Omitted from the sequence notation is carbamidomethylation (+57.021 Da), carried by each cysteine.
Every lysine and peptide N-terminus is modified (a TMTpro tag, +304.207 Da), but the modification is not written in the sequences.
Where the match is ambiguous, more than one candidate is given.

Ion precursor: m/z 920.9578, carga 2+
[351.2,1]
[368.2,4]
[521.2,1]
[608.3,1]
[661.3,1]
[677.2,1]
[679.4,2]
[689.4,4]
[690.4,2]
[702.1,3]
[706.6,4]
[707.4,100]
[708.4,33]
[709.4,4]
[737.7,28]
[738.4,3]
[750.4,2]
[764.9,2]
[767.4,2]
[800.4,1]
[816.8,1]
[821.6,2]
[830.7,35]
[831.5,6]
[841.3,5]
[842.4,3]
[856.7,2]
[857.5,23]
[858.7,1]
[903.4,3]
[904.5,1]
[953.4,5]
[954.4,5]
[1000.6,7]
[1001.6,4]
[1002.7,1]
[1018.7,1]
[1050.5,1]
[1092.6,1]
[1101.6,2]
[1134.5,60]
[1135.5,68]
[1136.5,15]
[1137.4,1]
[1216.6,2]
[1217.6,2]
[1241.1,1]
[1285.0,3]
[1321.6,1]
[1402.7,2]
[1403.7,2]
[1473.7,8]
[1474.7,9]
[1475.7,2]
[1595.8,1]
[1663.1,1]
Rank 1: SESVPPVTDWAWY [99%]
Precursor error: +0.3 ppm
Share of listed intensity explained: 49%
Bond coverage: 7 of 12
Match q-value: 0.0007
Protein match: Basigin (BSG, P35613)
Protein positions: 244-256
Measured neutral mass: 1839.901 Da
Termini: one end was not made by the enzyme
Peaks accounted for:
368.2 y2
841.3 y6
1134.5 y9
521.2 b2
707.4 b4
1000.6 b7
1101.6 b8
1216.6 b9
1402.7 b10
1473.7 b11
689.4 b4-H2O
690.4 b4-H2O+i
708.4 b4+i
842.4 y6+i
1001.6 b7+i
1217.6 b9+i
1403.7 b10+i

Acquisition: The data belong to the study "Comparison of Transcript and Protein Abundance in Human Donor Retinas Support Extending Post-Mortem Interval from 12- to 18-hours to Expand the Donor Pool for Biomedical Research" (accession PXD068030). Taxon: Homo sapiens. Protein digestion was performed with trypsin. Instrument: Orbitrap Eclipse (fragmentation by CID). The fragment scans are low resolution (about ±0.5 m/z).